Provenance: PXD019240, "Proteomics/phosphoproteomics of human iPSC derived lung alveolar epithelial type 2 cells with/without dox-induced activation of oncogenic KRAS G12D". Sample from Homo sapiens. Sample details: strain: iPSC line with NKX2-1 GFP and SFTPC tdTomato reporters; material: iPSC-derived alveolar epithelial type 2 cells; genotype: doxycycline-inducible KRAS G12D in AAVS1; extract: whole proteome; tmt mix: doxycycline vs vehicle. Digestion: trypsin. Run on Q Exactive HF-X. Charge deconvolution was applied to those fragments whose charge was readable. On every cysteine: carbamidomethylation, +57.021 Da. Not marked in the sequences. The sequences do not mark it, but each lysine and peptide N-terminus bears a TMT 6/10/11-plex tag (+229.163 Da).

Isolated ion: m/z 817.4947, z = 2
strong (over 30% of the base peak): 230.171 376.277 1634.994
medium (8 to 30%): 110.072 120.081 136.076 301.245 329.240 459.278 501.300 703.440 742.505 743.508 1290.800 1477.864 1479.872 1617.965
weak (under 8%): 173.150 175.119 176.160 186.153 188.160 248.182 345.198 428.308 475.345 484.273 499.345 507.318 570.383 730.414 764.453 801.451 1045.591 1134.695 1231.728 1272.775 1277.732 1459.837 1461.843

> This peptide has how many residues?
Residue count: 10.

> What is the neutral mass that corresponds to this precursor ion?
1632.975 Da [(m/z − 1.00728) × 2].

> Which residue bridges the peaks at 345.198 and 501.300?
For a gap of 156.102, the match is arginine (R), with residue mass 156.101.

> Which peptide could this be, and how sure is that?
DRPFFPGLVK
ID confidence: very high

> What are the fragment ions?
230.171 cleaved tag | 376.277 y1 | 501.300 b2 | 120.081 immonium F | 742.505 y5 | 345.198 b1 | 475.345 y2 | 484.273 b2-NH3 | 1272.775 y9-NH3